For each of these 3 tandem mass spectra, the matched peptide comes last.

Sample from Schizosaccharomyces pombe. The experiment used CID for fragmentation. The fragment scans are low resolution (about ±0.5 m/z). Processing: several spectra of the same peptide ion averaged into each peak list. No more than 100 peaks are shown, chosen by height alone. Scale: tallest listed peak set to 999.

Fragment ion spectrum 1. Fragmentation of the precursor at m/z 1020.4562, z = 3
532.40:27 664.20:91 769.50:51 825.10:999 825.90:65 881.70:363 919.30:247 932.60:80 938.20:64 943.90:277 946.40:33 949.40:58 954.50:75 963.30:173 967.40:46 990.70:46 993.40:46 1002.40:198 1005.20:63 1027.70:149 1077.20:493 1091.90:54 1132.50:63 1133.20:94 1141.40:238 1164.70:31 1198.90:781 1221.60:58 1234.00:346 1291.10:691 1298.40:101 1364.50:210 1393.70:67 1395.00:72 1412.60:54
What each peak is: {"664.20": "b6", "825.10": "y14++", "881.70": "y15++", "943.90": "y24+++", "963.30": "y16++", "1027.70": "y17++", "1077.20": "y18++", "1141.40": "y19++", "1198.90": "y20++", "1221.60": "y10", "1234.00": "y21++", "1291.10": "y22++", "1298.40": "b11", "1364.50": "y23++"}
Likeliest peptide: DDTFNADQVEYLPSQDYHNLESSPFK [90%]
Mods: none; Theoretical neutral mass: 3058.3468 Da

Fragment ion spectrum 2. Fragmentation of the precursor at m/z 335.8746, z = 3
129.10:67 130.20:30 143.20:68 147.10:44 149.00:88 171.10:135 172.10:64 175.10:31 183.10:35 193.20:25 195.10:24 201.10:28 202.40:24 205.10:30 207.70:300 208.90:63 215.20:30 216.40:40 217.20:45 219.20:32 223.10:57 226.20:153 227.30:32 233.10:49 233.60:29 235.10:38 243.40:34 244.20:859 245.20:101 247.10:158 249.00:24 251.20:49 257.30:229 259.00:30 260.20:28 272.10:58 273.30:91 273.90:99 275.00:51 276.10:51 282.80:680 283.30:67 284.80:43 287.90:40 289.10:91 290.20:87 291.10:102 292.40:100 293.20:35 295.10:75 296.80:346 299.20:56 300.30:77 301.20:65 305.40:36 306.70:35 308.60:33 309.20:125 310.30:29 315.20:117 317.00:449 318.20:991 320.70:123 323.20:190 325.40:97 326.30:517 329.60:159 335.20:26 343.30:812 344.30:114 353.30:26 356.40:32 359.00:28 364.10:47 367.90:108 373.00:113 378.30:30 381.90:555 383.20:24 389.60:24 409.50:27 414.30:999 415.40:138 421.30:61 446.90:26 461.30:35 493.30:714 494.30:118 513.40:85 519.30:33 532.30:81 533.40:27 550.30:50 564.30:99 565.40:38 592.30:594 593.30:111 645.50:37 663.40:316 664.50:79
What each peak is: {"147.10": "y1", "207.70": "y4++", "226.20": "y2-H2O", "244.20": "y2", "247.10": "b4++", "251.20": "b2", "257.30": "y5++", "296.80": "b5++", "323.20": "b6-H2O++", "343.30": "y3", "381.90": "b7++", "414.30": "y4", "415.40": "y4 iso1", "493.30": "b4", "494.30": "b4 iso1", "513.40": "y5", "592.30": "b5", "593.30": "b5 iso1", "663.40": "b6", "664.50": "b6 iso1"}
Likeliest peptide: IHLEVAVPK [99%]
Mods: none; Theoretical neutral mass: 1004.6019 Da

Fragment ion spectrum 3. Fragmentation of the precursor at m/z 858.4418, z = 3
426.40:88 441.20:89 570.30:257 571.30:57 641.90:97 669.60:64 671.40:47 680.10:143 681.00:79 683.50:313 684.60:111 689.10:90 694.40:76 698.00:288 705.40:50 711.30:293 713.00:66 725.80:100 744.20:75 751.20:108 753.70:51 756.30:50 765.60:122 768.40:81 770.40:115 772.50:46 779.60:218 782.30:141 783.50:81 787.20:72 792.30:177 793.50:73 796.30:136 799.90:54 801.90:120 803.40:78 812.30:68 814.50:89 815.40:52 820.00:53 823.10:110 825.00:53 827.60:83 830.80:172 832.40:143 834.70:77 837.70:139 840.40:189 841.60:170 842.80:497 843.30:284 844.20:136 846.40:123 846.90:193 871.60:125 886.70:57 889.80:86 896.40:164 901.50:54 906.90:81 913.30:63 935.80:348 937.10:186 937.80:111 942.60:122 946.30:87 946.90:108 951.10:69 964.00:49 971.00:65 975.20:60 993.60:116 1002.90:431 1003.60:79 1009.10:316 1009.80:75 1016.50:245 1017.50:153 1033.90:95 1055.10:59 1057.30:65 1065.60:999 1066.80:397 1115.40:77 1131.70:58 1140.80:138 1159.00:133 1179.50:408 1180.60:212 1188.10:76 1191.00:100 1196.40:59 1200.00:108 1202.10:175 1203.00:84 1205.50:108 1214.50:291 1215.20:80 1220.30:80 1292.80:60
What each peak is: {"441.20": "y3", "570.30": "y4", "571.30": "y4 iso1", "683.50": "y5", "684.60": "y5 iso1", "698.00": "b15++", "751.20": "y12++", "779.60": "b16++", "782.30": "y6", "832.40": "b9", "842.80": "y14++", "871.60": "y15++", "896.40": "b18++", "906.90": "y16++", "935.80": "y17++", "937.10": "b19-H2O++", "946.30": "b19++", "993.60": "b20-H2O++", "1002.90": "b20++", "1009.10": "y18++", "1016.50": "y8", "1017.50": "y8 iso1", "1065.60": "y19++", "1140.80": "b22++", "1179.50": "y9", "1180.60": "y9 iso1", "1202.10": "y22++", "1292.80": "y10"}
Likeliest peptide: GISSVIM[+15.9949]GAGPSHAIYFSVLEFFK [99%]
Mods: oxidation on M7; Theoretical neutral mass: 2572.3036 Da